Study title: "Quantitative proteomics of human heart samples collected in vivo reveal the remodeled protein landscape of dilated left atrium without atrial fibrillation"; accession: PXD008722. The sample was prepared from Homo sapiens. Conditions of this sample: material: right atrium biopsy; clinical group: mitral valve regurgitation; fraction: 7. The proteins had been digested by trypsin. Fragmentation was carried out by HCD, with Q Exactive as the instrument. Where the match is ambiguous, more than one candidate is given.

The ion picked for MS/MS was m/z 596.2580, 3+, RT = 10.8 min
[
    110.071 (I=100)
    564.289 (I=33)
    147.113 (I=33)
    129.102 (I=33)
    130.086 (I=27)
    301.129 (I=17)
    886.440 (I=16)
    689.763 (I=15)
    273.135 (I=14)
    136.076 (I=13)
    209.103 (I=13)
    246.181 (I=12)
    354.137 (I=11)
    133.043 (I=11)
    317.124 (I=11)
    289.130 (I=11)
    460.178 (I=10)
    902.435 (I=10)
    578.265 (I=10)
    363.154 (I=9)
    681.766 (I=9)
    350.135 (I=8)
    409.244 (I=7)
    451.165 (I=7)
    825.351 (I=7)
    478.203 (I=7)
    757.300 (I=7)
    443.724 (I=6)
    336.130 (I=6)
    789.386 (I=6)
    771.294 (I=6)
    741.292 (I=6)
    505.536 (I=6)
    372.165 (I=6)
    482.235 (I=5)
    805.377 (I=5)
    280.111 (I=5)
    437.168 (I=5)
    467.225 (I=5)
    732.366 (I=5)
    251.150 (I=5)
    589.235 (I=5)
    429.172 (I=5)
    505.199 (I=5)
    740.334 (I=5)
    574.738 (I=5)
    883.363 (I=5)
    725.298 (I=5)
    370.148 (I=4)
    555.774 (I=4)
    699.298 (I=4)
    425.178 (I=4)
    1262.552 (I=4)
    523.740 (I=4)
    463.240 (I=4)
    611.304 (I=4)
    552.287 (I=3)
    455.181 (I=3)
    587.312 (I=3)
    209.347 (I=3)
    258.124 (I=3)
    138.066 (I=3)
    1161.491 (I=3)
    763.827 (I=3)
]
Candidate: HYAH(ox)TDC(cam)PGHADYVK (high, 85%); alternatively something else (very low, 15%)
PTMs: oxidation on H4 and carbamidomethylation on C7
Elemental formula: C77H107N23O25S
Calculated monoisotopic mass: 1785.7529 Da
Precursor error: -0.4 ppm
Matched intensity: 62%
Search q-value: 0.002
Protein: Elongation factor Tu, mitochondrial (TUFM, P49411)
Protein positions: 124-138
Neutral mass: 1785.752 Da
Peak labels: 147.113 = y1, 246.181 = y2, 409.244 = y3, 732.366 = y6, 789.386 = y7, 886.440 = y8, 443.724 = y8++, 523.740 = y9++, 1161.491 = y10, 1262.552 = y11, 825.351 = y14++, 301.129 = b2, 372.165 = b3, 741.292 = b6, 451.165 = b7++, 689.763 = b12++, 771.294 = b13++, 129.102 = y1-H2O, 130.086 = y1-NH3, 699.298 = y12-H2O++, 273.135 = a2, 209.103 = int. HA, 350.135 = int. ADY, 478.203 = int. PGHAD, 110.071 = imm H, 133.043 = imm C(cam), 136.076 = imm Y